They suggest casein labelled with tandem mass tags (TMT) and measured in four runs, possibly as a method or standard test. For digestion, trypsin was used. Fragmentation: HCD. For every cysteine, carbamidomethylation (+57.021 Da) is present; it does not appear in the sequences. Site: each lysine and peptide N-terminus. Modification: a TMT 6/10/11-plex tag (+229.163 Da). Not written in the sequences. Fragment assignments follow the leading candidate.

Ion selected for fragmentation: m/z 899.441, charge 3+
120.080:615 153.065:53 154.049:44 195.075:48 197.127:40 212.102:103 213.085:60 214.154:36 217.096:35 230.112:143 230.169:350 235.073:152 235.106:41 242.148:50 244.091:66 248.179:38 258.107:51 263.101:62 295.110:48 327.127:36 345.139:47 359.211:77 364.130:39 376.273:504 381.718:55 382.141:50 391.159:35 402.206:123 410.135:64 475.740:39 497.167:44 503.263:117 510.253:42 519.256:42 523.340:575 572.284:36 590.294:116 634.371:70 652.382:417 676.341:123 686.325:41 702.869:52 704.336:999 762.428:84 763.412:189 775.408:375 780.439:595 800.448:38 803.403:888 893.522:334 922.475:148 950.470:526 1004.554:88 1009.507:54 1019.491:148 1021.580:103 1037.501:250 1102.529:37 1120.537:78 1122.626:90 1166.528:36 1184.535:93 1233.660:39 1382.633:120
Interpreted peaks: {"y1 +K": 376.273, "y2 +F": 523.340, "y3 +E": 652.382, "y4 +Q": 780.439, "y5 +I": 893.522, "y6 +Q": 1021.580, "y7 +T": 1122.626, "b1 +E": 359.211, "b3 +GS": 503.263, "b4 +S": 590.294, "b5 +N": 704.336, "b6 +V": 803.403, "b7 +F": 950.470, "b8 +S": 1037.501, "b9 +M(+15.99)": 1184.535, "y3-H2O": 634.371, "y4-H2O": 762.428, "y4-NH3": 763.412, "y4-H2O++": 381.718, "y6-NH3": 1004.554, "y8-NH3": 1233.660, "b4-H2O": 572.284, "b5-H2O": 686.325, "b8-H2O": 1019.491, "b9-CH4SO": 1120.537, "b9-H2O": 1166.528, "b11-CH4SO": 1382.633, "a5": 676.341, "a6": 775.408, "a7": 922.475, "a8": 1009.507, "internal-QT-H2O": 212.102, "internal-QI-CO": 214.154, "internal-FS-H2O": 217.096, "internal-QT": 230.112, "internal-SM(+15.99)": 235.073, "internal-FS": 235.106, "internal-QI": 242.148, "internal-DQ": 244.091, "internal-QE": 258.107, "internal-FD": 263.101, "internal-M(+15.99)F": 295.110, "internal-DQT-H2O": 327.127, "internal-DQT": 345.139, "internal-FSM(+15.99)-H2O": 364.130, "internal-FSM(+15.99)": 382.141, "internal-FDQ": 391.159, "internal-M(+15.99)FD": 410.135, "internal-SM(+15.99)FD": 497.167, "Imm-F": 120.080, "cleaved tag": 230.169}
First choice: EGSSNVFSM(+15.99)FDQTQIQEFK
P(correct): 0.99
Runners-up: none
PTMs: oxidation on M9; Formula: C113[13C]8H184N26[15N]2O39S; Bond coverage: 15 of 18; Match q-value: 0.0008; Specificity: one end was not made by the enzyme